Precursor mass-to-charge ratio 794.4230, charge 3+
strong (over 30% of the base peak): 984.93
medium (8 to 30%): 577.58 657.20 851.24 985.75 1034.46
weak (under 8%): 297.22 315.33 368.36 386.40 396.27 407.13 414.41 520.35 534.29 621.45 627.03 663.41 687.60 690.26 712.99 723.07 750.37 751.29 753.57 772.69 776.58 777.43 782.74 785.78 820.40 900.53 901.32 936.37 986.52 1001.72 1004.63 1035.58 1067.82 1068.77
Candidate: EGQVPAVLYGDGKPANPLSLEAR
Conf.: 0.90
Chemical formula: C105H169N29O34 | Calculated mass: 2380.2387 Da | Error: +3.6 ppm | Explained intensity: 60% | Cleavages seen: 6 of 22 | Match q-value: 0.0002 | Protein: Large ribosomal subunit protein bL25 (rplY, A0A1E7YQ68) | Position in protein: 27-49 | Taxon: Acidithiobacillus caldus | Observed mass: 2380.247 Da
Interpreted peaks:
| m/z | ion |
|---|---|
| 984.93 | y19^2 |
| 851.24 | y16^2 |
| 1034.46 | y20^2 |
| 712.99 | y14^2 |
| 297.22 | b3-18 |
| 1067.82 | y10 |
| 396.27 | b4-18 |
| 900.53 | y17^2 |
| 414.41 | b4 |
| 1068.77 | y10 M+1 |

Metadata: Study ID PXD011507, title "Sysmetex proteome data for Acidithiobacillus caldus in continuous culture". The sample was obtained from Acidithiobacillus caldus. Sample details: strain: DSM 8584; genome: GCF_000175575.2; setting: axenic continuous culture, 38 °C; medium: Mackintosh basal salt medium with 5 mM potassium tetrathionate, pH 2.0. Digestion: trypsin. The fragmentation method was CID, and the measurements were made on LTQ Orbitrap Elite. MS2 resolution: low (0.5 m/z tolerance).